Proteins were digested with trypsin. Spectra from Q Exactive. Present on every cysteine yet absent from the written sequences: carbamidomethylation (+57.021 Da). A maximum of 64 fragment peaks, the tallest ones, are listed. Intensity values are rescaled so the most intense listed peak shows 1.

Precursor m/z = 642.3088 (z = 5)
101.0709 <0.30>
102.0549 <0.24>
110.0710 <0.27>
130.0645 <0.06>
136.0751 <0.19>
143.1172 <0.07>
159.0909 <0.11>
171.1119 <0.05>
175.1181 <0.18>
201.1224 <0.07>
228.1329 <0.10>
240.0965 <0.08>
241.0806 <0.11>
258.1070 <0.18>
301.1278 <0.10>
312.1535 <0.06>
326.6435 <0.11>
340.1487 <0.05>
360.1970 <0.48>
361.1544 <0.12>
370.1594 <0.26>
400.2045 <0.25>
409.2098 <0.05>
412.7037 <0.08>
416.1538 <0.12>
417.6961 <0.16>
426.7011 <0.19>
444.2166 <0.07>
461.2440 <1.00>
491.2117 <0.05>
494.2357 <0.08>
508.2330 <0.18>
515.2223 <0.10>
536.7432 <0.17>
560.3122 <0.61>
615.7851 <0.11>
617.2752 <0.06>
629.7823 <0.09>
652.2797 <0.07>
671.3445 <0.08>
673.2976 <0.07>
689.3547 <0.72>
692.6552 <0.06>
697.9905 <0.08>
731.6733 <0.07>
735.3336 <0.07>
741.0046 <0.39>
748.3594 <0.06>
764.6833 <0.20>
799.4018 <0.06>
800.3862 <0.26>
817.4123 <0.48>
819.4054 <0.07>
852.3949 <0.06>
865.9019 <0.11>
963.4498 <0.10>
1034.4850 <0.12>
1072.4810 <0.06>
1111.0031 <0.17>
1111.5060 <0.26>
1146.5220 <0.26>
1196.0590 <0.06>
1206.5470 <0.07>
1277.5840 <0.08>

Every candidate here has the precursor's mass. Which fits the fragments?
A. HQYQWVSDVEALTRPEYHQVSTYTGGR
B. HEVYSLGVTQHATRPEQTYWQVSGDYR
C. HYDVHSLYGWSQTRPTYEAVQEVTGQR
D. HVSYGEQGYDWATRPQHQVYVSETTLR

Answer: C

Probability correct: 99%
Peaks accounted for:
101.0709,imm(Q)
102.0549,imm(E)
110.0710,imm(H)
136.0751,imm(Y)
143.1172,int AV-CO
159.0909,imm(W)
171.1119,int AV
175.1181,y1
201.1224,int SL
228.1329,int VQ
240.0965,int QE-H2O
258.1070,int QE
301.1278,b2
326.6435,b5²⁺
360.1970,y3
361.1544,b6-H2O²⁺
370.1594,b6²⁺
400.2045,y7-H2O²⁺
409.2098,y7²⁺
416.1538,b3
417.6961,b7-H2O²⁺
426.7011,b7²⁺
444.2166,y4-NH3
461.2440,y4
491.2117,int PTYE
508.2330,b8²⁺
515.2223,b4
536.7432,b9²⁺
560.3122,y5
629.7823,b10²⁺
652.2797,b5
671.3445,y6-H2O
673.2976,b11²⁺
689.3547,y6
697.9905,b17³⁺
741.0046,b18³⁺
764.6833,b19³⁺
799.4018,y7-H2O
800.3862,y7-NH3
817.4123,y7
852.3949,b7
865.9019,b14²⁺
1072.4810,b9
1111.0031,b18²⁺
1111.5060,b18²⁺ iso1
1146.5220,b19²⁺
1196.0590,b20²⁺